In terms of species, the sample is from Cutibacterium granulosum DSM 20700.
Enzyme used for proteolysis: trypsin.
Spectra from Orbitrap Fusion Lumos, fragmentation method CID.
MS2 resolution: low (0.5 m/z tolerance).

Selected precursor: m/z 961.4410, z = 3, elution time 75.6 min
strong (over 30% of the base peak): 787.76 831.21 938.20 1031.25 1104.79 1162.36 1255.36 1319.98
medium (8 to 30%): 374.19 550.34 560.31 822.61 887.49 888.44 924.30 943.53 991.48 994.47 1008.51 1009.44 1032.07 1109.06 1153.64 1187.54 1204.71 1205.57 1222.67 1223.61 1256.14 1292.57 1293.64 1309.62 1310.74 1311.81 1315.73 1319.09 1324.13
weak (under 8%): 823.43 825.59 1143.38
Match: NMQWDFWTLSPESAHQVAYLMGDR, probability 90%
Modified residues: none
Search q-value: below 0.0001
Protein: Catalase (H641_01728, U1GMU8)
Protein positions: 161-184
Measured neutral mass: 2881.301 Da
Annotated peaks:
374.19  b3
560.31  b4
787.76  y14^2+
825.59  y7
831.21  y15^2+
887.49  y16^2+
938.20  y17^2+
991.48  b7-NH3
1008.51  b7
1009.44  b7 M+1
1031.25  y18^2+
1104.79  y19^2+
1162.36  y20^2+
1222.67  b9
1223.61  b9 M+1
1255.36  y21^2+
1292.57  b10-NH3
1309.62  b10
1319.09  y22^2+